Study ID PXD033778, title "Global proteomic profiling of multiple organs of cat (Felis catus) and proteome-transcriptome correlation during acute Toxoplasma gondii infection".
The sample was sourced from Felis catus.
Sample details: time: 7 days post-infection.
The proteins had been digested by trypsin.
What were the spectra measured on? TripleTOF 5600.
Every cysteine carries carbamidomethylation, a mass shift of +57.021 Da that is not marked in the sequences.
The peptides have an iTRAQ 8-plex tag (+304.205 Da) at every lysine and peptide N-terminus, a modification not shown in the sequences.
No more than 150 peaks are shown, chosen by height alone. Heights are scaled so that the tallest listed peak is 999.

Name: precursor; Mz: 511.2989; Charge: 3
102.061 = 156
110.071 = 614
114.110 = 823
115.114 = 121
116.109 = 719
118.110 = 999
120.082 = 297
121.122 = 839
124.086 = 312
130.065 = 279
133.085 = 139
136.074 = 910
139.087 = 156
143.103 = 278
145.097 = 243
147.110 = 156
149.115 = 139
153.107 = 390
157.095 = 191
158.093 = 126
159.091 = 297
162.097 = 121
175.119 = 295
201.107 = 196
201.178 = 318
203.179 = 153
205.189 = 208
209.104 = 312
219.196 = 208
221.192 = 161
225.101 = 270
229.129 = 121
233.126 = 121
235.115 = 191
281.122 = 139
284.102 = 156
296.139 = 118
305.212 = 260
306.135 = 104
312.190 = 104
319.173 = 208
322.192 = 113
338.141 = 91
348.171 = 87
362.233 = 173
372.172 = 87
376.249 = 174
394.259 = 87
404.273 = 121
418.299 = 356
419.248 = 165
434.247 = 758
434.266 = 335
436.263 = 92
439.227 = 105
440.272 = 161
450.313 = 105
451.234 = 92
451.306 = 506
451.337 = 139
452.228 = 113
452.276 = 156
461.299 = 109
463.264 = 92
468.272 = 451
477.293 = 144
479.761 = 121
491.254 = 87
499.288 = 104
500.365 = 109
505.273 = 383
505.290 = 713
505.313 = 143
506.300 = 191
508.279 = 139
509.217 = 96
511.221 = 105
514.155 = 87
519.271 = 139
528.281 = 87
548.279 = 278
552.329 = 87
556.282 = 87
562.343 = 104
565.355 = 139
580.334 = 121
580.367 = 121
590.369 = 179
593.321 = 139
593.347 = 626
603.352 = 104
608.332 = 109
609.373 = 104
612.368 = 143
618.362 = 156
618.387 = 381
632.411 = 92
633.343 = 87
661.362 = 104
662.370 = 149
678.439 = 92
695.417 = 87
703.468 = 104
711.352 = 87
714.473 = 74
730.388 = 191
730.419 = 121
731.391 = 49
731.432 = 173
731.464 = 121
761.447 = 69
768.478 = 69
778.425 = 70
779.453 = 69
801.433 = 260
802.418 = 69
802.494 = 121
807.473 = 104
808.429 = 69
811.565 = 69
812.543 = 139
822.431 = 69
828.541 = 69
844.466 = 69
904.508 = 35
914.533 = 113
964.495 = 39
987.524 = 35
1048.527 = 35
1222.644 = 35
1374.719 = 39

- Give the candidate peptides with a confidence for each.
  EALLAHSFLAR
Certainty: 99%

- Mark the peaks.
  immonium H 110.071
reporter ion 114.110
reporter ion 115.114
reporter ion 116.109
reporter ion 118.110
reporter ion 121.122
y1-NH3 158.093
y1 175.119
y2-NH3 229.129
whole tag 305.212
b1 434.247
a2 477.293
b2 505.290
y4 506.300
a3 590.369
y5 593.347
b3 618.387
a4 703.468
y6 730.388
y6 iso1 731.391
b4 731.464
y7 801.433
b5 802.494
y8 914.533